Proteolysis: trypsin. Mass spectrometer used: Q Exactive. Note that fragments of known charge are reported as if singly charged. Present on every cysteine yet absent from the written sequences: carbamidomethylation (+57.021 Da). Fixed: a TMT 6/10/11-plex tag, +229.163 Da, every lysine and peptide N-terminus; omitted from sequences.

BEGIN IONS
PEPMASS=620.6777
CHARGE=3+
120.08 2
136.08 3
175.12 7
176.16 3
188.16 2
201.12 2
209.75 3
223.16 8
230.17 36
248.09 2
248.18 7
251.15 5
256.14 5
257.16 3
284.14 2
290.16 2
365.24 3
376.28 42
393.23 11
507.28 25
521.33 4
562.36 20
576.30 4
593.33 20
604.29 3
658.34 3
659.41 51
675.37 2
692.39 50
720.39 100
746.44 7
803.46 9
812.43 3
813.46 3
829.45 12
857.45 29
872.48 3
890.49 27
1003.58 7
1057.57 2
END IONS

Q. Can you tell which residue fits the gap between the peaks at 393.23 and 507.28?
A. The gap equals 114.05 and corresponds to asparagine (N), which has a residue mass of 114.04.

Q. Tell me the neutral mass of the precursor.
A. With 1.00728 as the proton mass, (m/z − 1.00728) × 3 = 1859.011 Da.

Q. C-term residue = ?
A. That is lysine (K).

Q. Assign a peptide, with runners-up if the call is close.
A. YNNVHISGSPWK
Est. probability: 99%
Not ruled out: none found

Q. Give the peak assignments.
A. y1 at 376.28, y2 at 562.36, y3 at 659.41, y4 at 746.44, y5 at 803.46, y6 at 890.49, y7 at 1003.58, b1 at 393.23, b2 at 507.28, b4 at 720.39, b5 at 857.45, b7 at 1057.57, y6-H2O at 872.48, b3-NH3 at 604.29, a1 at 365.24, a3 at 593.33, a4 at 692.39, a5 at 829.45, int. IS at 201.12, int. HI-CO at 223.16, int. HI at 251.15, int. PW-CO at 256.14, int. PW at 284.14, immonium Y at 136.08, intact tag at 230.17